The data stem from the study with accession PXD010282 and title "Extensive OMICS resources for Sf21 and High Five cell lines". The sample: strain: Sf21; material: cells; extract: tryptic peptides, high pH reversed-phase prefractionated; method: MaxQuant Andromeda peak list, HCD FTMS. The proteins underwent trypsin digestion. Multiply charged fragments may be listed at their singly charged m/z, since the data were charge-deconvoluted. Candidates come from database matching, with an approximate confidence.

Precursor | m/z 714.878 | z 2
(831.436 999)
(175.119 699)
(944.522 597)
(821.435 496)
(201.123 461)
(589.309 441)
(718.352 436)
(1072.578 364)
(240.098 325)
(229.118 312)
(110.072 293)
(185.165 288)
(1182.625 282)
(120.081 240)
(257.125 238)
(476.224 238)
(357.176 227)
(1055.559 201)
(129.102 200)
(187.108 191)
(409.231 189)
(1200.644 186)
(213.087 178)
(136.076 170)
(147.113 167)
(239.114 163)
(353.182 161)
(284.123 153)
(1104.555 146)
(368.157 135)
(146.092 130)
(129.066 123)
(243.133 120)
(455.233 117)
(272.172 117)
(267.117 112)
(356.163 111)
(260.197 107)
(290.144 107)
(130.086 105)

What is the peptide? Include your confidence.
VEQQILELWDR (99%)

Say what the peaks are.
831.436 = y6 | 175.119 = y1 | 944.522 = y7 | 201.123 = a2 | 589.309 = y4 | 718.352 = y5 | 1072.578 = y8 | 229.118 = b2 | 1182.625 = y9-H2O | 257.125 = int. QQ | 476.224 = y3 | 357.176 = b3 | 1055.559 = y8-NH3 | 1200.644 = y9 | 243.133 = int. LE | 290.144 = y2

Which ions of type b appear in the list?
b2 and b3.

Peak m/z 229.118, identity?
What appears at m/z 229.118 is b2, namely the first 2 residues (VE), charge 1+.

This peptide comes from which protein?
SFRICE_023073 (SFRICE_023073, A0A2H1WQD0, Spodoptera frugiperda), residues 564 to 574 (shared; other genes: 3).